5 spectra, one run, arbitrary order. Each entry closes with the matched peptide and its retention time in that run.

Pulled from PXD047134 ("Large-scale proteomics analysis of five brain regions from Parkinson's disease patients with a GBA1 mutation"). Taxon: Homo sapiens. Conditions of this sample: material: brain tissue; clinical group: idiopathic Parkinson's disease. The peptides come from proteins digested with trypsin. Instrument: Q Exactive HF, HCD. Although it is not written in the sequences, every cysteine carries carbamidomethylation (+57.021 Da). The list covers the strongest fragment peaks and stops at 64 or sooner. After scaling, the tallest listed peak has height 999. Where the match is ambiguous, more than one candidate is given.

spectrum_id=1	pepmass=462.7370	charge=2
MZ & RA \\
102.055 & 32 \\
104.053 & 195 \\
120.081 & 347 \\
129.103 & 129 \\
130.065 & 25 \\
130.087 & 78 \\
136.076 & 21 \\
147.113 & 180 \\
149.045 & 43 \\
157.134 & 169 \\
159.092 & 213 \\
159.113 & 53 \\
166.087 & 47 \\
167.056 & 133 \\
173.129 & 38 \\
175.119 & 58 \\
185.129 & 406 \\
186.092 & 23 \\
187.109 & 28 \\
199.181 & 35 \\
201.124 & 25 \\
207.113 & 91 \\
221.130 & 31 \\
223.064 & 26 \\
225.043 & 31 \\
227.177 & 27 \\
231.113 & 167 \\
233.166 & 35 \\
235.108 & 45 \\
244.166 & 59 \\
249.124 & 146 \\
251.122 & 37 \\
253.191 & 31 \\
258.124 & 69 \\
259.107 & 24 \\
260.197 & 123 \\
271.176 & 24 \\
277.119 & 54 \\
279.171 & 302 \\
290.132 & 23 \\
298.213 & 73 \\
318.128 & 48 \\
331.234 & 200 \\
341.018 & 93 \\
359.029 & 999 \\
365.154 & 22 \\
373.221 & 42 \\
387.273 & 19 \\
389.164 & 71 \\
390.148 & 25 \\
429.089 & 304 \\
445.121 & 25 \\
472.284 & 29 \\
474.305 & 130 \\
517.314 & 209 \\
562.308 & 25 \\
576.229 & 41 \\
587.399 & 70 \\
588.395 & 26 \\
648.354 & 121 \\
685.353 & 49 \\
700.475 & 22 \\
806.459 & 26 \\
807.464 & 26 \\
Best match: EFMWALK
Probability: 99%
Close rivals: none found
What each peak is: 120.081 -> Imm-F, 159.092 -> Imm-W, 517.314 -> y4, 331.234 -> y3, 104.053 -> Imm-M, 147.113 -> y1, 249.124 -> a2, 129.103 -> y1-H2O, 260.197 -> y2, 648.354 -> y5, 130.087 -> y1-NH3, 389.164 -> internal MWA, 277.119 -> b2, 576.229 -> b4-H2O, 102.055 -> a1, 390.148 -> b3-H2O, 259.107 -> b2-H2O
Likely also present: SKDPSGLLISVIR, 3+, precursor 462.28. Ions: 175.119 -> y1, 387.273 -> y3, 474.305 -> y4, 685.353 -> b7, 700.475 -> y6
Eluted at 126.6 min

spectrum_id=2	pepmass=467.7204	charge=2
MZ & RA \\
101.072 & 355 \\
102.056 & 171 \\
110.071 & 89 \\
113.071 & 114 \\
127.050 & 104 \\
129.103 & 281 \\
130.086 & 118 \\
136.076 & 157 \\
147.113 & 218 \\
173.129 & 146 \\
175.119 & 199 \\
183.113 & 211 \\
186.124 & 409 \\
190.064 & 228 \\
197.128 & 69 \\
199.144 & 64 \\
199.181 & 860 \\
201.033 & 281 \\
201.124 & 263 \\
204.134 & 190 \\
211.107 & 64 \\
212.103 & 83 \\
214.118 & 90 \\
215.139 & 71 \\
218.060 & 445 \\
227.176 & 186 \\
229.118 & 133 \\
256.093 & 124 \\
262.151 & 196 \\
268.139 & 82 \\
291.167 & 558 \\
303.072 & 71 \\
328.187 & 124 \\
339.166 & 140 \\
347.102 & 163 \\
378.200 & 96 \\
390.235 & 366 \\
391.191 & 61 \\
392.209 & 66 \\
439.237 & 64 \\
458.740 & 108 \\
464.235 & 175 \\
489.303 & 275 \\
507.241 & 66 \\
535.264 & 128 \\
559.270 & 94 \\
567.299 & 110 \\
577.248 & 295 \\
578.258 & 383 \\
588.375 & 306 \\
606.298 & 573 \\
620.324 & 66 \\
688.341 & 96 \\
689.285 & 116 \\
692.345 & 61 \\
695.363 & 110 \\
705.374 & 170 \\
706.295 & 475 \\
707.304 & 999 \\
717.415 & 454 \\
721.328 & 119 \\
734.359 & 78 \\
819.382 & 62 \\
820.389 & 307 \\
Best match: NVDPMSSGK
Probability: 99%
Close rivals: none found
What each peak is: 606.298 -> y6, 291.167 -> y3, 186.124 -> a2, 820.389 -> y8, 129.103 -> y1-H2O, 147.113 -> y1, 204.134 -> y2, 721.328 -> y7, 130.086 -> y1-NH3, 378.200 -> y4, 214.118 -> b2
Likely also present: QRPGQQVATCVR, 3+, precursor 467.25. Ions: 175.119 -> y1, 535.264 -> y4, 567.299 -> b5, 695.363 -> b6, 705.374 -> y6
Eluted at 31.3 min

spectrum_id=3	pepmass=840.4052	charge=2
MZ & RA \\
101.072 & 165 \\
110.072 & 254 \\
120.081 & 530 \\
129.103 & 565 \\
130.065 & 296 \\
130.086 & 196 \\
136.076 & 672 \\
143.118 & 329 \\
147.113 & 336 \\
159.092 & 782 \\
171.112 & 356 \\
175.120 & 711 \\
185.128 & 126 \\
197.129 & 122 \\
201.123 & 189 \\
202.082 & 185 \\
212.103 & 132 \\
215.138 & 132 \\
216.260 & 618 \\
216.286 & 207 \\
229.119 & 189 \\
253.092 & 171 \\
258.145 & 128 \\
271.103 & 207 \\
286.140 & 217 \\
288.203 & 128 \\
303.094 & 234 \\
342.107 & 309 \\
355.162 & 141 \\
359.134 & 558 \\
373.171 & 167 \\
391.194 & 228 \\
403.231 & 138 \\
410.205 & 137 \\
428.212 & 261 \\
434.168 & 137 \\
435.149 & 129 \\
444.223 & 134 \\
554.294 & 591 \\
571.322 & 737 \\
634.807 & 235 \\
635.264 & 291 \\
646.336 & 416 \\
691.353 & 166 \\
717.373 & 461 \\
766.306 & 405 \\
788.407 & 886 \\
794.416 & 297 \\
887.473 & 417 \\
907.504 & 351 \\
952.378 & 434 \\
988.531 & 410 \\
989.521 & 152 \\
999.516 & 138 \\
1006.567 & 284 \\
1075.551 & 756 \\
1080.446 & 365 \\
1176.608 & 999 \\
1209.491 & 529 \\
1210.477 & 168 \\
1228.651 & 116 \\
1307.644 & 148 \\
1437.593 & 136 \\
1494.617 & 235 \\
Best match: GLDSMTSTVAAGWLDR
Probability: 99%
Close rivals: none found
What each peak is: 1176.608 -> y11, 788.407 -> y7, 159.092 -> Imm-W, 1075.551 -> y10, 175.120 -> y1, 717.373 -> y6, 887.473 -> y8, 646.336 -> y5, 988.531 -> y9, 171.112 -> b2, 143.118 -> a2, 286.140 -> b3, 373.171 -> b4, 1307.644 -> y12, 355.162 -> b4-H2O, 403.231 -> y3, 258.145 -> a3
Eluted at 145.1 min

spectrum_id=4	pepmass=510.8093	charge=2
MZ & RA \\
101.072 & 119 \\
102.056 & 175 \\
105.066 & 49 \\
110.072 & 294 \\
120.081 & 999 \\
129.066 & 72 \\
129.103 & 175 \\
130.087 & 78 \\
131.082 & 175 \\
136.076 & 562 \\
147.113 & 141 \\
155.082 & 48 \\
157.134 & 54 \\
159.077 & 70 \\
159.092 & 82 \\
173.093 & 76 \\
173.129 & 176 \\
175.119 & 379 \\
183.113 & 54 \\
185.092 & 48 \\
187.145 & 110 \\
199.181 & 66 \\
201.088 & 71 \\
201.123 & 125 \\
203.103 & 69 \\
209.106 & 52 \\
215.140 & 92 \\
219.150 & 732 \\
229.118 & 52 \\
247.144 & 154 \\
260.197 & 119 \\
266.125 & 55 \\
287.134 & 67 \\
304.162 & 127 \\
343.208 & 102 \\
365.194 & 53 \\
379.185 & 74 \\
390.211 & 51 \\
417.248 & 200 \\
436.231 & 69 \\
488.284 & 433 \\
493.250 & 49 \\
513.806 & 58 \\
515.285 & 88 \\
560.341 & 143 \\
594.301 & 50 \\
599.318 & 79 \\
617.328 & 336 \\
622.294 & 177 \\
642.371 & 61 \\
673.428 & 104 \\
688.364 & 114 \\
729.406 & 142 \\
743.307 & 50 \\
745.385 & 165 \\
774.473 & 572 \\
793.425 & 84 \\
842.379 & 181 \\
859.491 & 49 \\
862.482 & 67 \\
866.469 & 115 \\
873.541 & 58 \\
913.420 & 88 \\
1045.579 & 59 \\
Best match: FVTLSNVLK
Probability: 99%
Close rivals: none found
What each peak is: 120.081 -> Imm-F, 219.150 -> a2, 774.473 -> y7, 129.103 -> y1-H2O, 247.144 -> b2, 560.341 -> y5, 147.113 -> y1, 260.197 -> y2, 673.428 -> y6, 130.087 -> y1-NH3, 873.541 -> y8
Likely also present: LDFYQHSWLPAR, 3+, precursor 511.59. Ions: 175.119 -> y1, 229.118 -> b2, 343.208 -> y3, 642.371 -> y5, 729.406 -> y6, 866.469 -> y7
Eluted at 123.3 min

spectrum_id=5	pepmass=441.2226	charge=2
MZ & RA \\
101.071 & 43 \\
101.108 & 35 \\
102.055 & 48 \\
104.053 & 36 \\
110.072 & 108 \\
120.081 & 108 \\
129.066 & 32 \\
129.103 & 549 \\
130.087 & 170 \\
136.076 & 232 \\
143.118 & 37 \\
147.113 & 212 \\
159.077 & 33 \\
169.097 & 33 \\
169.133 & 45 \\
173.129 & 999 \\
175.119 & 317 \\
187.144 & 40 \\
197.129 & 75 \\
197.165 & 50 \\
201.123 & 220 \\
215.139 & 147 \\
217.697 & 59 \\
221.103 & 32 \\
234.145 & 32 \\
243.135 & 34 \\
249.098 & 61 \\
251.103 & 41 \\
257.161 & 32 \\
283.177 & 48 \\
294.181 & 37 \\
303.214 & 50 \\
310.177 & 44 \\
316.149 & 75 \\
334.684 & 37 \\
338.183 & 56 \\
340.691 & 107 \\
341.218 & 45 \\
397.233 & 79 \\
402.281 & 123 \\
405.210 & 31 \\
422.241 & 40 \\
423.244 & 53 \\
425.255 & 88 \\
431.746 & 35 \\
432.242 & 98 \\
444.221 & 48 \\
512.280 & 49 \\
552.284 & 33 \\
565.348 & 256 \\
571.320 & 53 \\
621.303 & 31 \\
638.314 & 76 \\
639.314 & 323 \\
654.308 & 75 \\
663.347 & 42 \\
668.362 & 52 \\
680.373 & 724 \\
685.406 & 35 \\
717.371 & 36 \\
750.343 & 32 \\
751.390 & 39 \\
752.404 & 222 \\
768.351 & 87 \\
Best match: LESFNGSK
Probability: 99%
Close rivals: none found
What each peak is: 129.103 -> y1-H2O, 639.314 -> y6, 147.113 -> y1, 130.087 -> y1-NH3, 215.139 -> a2, 120.081 -> Imm-F, 768.351 -> y7, 102.055 -> Imm-E, 101.108 -> Imm-K, 243.135 -> b2, 552.284 -> y5, 234.145 -> y2, 750.343 -> y7-H2O, 621.303 -> y6-H2O, 405.210 -> y4
Eluted at 33.2 min